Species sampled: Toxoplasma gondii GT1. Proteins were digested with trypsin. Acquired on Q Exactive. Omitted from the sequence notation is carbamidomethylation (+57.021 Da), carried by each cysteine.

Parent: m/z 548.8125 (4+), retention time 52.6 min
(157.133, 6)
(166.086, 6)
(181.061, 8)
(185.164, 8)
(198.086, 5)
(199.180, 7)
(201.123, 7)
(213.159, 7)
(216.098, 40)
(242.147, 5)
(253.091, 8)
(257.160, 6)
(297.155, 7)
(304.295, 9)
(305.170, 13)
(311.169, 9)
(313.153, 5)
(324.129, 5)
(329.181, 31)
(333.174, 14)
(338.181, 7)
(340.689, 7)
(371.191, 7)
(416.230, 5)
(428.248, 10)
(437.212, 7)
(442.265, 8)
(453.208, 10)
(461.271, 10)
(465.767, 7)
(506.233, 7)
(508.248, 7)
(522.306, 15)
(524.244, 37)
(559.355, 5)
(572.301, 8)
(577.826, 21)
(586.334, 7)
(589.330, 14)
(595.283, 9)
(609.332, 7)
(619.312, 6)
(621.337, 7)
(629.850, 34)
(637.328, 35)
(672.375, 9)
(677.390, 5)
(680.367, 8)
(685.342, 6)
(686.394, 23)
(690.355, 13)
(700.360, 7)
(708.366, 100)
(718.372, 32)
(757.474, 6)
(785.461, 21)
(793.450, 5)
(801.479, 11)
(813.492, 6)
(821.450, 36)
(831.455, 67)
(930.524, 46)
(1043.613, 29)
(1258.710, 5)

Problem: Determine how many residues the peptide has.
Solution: Residues: 20.

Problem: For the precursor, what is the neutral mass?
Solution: 2191.221 Da, found by subtracting 1.00728 from the m/z and multiplying the difference by 4.

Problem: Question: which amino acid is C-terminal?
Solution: That is lysine (K).

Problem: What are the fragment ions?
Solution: y(3) at 333.174, y(4) at 461.271, y(5) at 589.330, y(6) at 718.372, y(7) at 831.455, y(7)++ at 416.230, y(8) at 930.524, y(8)++ at 465.767, y(9) at 1043.613, y(9)++ at 522.306, y(10)++ at 586.334, y(11) at 1258.710, y(11)++ at 629.850, y(12)++ at 686.394, b(2) at 201.123, b(3) at 338.181, b(4) at 453.208, b(5) at 524.244, b(6) at 637.328, b(7) at 708.366, b(8) at 821.450, y(5)-NH3 at 572.301, y(6)-H2O at 700.360, y(10)-NH3++ at 577.826, y(11)-NH3++ at 621.337, y(12)-H2O++ at 677.390, b(5)-H2O at 506.233, b(6)-H2O at 619.312, b(7)-H2O at 690.355, b(15)-H2O++ at 793.450, a(6) at 609.332, a(7) at 680.367, int. LV-CO at 185.164, int. SQ-H2O at 198.086, int. LV at 213.159, int. SQ at 216.098, int. QL at 242.147, int. HD at 253.091, int. QK at 257.160, int. LSQ-H2O at 311.169, int. HDA at 324.129, int. LSQ at 329.181, int. LEQ at 371.191, int. SQLV at 428.248, int. LHDA at 437.212, int. ILSQ at 442.265

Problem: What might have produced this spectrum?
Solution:
1. SLHDALAILSQLVLEQKGEK, 99%

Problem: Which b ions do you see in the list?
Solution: b2, b3, b4, b5, b6, b7 and b8.

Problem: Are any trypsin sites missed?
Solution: 1 altogether: after K17.